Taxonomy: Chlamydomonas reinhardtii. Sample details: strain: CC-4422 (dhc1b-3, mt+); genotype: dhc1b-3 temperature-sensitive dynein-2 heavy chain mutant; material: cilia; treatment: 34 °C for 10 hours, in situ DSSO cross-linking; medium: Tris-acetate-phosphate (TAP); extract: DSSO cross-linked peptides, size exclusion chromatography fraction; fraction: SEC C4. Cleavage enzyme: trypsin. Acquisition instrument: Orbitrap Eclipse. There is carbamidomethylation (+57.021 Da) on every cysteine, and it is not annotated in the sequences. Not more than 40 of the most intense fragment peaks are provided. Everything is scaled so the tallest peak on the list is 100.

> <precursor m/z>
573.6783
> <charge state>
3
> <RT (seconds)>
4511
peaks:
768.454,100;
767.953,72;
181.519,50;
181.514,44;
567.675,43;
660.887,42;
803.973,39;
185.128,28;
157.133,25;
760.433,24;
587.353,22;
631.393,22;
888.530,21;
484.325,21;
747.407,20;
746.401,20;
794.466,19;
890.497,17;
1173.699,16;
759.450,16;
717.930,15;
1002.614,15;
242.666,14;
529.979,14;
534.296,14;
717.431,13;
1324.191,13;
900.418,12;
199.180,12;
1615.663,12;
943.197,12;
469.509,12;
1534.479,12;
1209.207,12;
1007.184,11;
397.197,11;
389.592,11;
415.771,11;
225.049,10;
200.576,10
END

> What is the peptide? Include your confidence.
1. LATLFTALKEFPVIR (0.99)

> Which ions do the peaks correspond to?
157.13 → a2
185.13 → b2
242.67 → y4^2
484.33 → y4
567.68 → precursor-H2O^3
587.35 → y10^2
631.39 → y5
660.89 → y11^2
717.43 → y12^2
717.93 → y12^2 M+1
760.43 → y6
767.95 → y13^2
768.45 → y13^2 M+1
794.47 → y14-H2O^2
888.53 → y7
1173.70 → y10

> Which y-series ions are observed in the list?
y4, y5, y6, y7, y10, y11, y12 and y13.

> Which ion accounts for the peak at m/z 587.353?
m/z 587.353 is identified as y10^2, representing the last 10 residues (TALKEFPVIR), charge 2+.